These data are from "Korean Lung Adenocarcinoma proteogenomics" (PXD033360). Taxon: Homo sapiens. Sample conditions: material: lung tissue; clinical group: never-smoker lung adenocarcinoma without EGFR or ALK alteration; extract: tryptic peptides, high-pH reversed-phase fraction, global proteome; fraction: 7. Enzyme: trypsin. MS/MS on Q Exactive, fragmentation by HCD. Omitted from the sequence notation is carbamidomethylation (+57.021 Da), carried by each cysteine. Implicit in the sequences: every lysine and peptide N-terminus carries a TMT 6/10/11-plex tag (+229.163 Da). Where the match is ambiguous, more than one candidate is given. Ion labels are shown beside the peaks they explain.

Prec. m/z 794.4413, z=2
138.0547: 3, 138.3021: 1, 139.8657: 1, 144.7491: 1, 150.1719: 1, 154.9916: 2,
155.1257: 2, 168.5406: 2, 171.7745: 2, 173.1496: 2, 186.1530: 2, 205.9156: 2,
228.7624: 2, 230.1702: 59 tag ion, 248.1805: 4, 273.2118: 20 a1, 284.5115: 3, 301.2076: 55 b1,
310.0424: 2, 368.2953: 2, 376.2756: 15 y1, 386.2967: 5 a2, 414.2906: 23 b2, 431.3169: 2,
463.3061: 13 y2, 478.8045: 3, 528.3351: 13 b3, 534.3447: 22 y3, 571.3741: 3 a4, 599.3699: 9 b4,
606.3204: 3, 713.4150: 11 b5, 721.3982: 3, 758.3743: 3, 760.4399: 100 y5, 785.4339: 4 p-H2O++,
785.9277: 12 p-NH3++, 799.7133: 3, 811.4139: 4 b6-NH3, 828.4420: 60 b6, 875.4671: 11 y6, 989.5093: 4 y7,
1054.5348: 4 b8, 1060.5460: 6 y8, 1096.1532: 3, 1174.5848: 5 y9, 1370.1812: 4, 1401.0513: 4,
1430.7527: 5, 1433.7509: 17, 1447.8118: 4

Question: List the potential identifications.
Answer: AINANDPEASK (confident)